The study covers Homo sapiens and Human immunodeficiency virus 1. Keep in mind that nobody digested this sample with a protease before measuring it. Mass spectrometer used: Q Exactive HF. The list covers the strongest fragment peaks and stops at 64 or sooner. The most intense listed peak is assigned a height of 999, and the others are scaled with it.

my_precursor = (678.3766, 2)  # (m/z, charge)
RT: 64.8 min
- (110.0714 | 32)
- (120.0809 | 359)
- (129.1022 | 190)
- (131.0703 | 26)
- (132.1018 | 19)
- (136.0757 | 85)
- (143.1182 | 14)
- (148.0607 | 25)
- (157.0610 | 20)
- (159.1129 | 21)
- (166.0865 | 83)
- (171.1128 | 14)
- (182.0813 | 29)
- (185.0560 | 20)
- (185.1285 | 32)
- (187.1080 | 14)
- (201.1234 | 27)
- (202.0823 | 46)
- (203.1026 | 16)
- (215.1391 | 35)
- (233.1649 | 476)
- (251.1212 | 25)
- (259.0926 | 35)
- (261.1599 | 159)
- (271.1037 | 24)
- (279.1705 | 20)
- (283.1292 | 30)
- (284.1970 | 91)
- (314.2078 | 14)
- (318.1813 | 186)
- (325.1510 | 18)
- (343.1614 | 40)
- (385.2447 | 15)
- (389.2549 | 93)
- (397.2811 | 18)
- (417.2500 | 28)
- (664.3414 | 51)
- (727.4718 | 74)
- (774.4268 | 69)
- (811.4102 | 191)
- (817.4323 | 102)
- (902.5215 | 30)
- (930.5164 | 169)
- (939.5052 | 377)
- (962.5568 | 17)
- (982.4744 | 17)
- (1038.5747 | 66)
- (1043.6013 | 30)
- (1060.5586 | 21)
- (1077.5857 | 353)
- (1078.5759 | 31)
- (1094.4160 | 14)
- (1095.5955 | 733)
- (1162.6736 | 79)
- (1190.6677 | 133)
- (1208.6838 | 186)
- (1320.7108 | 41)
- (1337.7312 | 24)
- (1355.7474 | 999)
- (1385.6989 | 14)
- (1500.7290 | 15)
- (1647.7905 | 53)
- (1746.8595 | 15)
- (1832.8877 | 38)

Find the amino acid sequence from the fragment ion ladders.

With m/z 678.3766 and charge 2+, the precursor has a neutral mass of 1354.739 Da.

y fragments, read from the C-terminus, starting with one water and one proton (19.018):
y1 166.0865: +147.0687 = F
y2 279.1705: +113.0840 = L/I
y 664.3414: +385.1709 = an unread stretch
y 811.4102: +147.0688 = F
y 939.5052: +128.0950 = K
y 1038.5747: +99.0695 = V
y 1095.5955: +57.0208 = G
y 1208.6838: +113.0883 = L/I
Beyond the last y ion, up to the whole peptide (MH+): 147.06 = F

b ions: N-terminus first, starting mass one proton (1.007):
b2 261.1599: +260.1526 = possibly F + L/I (order not shown)
b3 318.1813: +57.0214 = G
b4 417.2500: +99.0687 = V
b 962.5568: +545.3068 = an unread stretch
b 1077.5857: +115.0289 = D
b 1190.6677: +113.0820 = L/I
MH+ less water exceeds the last b ion by 147.07, corresponding to F

Joining the ladders at b 962.5568 and y 664.3414: 270.14 = possibly N + R (order not shown)

From these steps alone: FLGVKF[270.14]DLF. L is written for L/I.

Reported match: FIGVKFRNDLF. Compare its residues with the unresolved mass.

270.14 = RN (calculated 270.144)
The whole peptide comes to 1354.740 Da, against 1354.739 measured.

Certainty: very high
Annotation: {"precursor": 1355.7474, "y9": 1095.5955, "a2": 233.1649, "y7": 939.5052, "imm(F)": 120.0809, "b9": 1077.5857, "y6": 811.4102, "y10": 1208.6838, "b3": 318.1813, "b2": 261.1599, "b10": 1190.6677, "a4": 389.2549, "y1": 166.0865, "a10": 1162.6736, "y8": 1038.5747, "y5": 664.3414, "int NDL": 343.1614, "y9-NH3": 1078.5759, "b4": 417.2500, "b9-NH3": 1060.5586, "y2": 279.1705, "b8": 962.5568, "int IG": 171.1128, "int IG-CO": 143.1182}
Likely interfering peptide: SNSVFDFQKAYKLTEEE, 3+, precursor 678.99. Ions: y1 148.0607, b2 202.0823, y8 982.4744, y11 1385.6989, y12 1500.7290, y13 1647.7905, y14 1746.8595